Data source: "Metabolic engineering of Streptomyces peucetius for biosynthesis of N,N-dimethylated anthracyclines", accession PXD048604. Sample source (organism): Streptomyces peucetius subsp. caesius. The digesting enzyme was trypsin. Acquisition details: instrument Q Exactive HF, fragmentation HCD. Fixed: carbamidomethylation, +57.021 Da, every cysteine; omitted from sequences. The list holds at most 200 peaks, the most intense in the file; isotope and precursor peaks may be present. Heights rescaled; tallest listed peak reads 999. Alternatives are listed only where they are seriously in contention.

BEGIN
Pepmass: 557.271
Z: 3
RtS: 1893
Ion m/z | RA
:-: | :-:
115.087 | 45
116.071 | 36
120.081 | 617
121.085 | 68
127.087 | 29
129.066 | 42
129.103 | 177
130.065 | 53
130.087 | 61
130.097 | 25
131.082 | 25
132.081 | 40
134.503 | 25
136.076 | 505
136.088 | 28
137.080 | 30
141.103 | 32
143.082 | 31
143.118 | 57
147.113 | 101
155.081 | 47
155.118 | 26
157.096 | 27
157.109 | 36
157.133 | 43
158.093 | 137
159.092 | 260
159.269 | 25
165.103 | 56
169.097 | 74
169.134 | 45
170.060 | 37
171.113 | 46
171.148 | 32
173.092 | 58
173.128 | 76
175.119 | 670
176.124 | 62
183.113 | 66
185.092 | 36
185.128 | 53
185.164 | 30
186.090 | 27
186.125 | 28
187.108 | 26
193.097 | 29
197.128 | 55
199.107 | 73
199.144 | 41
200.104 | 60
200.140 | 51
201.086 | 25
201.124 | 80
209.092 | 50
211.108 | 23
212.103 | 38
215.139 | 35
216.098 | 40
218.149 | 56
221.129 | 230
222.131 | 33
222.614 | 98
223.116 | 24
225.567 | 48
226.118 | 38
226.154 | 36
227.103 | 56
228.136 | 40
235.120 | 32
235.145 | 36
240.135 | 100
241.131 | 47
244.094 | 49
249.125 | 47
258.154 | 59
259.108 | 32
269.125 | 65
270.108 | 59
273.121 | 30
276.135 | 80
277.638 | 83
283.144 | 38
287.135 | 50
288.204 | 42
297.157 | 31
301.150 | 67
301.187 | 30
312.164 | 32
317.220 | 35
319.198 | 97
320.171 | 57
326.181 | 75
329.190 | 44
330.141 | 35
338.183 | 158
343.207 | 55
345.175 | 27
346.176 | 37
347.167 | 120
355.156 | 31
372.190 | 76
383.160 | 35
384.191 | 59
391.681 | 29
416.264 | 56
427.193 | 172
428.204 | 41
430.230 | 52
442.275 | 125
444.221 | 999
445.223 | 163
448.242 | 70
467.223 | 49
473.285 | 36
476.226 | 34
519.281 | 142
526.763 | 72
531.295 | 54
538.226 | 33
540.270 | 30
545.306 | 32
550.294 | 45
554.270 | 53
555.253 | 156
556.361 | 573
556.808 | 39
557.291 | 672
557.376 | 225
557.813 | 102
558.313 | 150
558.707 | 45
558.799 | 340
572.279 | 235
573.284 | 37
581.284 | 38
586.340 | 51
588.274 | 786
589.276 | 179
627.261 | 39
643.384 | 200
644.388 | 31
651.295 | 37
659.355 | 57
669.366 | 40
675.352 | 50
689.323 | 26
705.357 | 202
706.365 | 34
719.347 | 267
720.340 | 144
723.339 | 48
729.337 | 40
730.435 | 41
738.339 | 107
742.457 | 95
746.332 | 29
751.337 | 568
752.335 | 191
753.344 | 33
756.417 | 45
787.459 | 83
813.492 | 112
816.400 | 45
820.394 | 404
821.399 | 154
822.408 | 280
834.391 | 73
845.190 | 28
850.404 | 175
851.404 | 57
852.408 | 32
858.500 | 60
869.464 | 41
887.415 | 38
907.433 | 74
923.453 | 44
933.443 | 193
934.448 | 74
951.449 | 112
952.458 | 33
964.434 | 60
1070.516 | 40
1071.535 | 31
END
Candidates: {"TRNTDYVTFQPGDR": "almost certain, 99%"}
Molecular formula: C71H108N22O25
Calculated monoisotopic mass: 1668.7856 Da
Cleavages seen: 9 of 13
Measured neutral mass: 1668.791 Da
Peak assignments:
120.081: immonium F
121.085: immonium F isotope
127.087: PG-CO internal
136.076: immonium Y
137.080: immonium Y isotope
155.081: PG internal
157.109: y1-H2O
158.093: y1-NH3
173.128: VT-CO internal
175.119: y1
176.124: y1 isotope
183.113: VT-H2O internal
201.124: VT internal
216.098: NT internal
221.129: TF-CO internal
222.131: TF-CO internal isotope
222.614: y4++
223.116: y4++ isotope
226.118: QP internal
241.131: b2-NH3
249.125: TF internal
258.154: b2
270.108: PGD internal
273.121: y2-NH3
276.135: FQ internal
277.638: y5-H2O++
330.141: y3-NH3
347.167: y3
427.193: y4-NH3
444.221: y4
445.223: y4 isotope
467.223: b8-H2O++
476.226: b8++
554.270: y5-H2O
555.253: y5-NH3
572.279: y5
573.284: y5 isotope
588.274: b5
589.276: b5 isotope
719.347: y6
723.339: a6
751.337: b6
752.335: b6 isotope
753.344: b6 2nd isotope
820.394: y7
821.399: y7 isotope
822.408: a7
850.404: b7
851.404: b7 isotope
852.408: b7 2nd isotope
923.453: a8
933.443: b8-H2O
934.448: b8-H2O isotope
951.449: b8
952.458: b8 isotope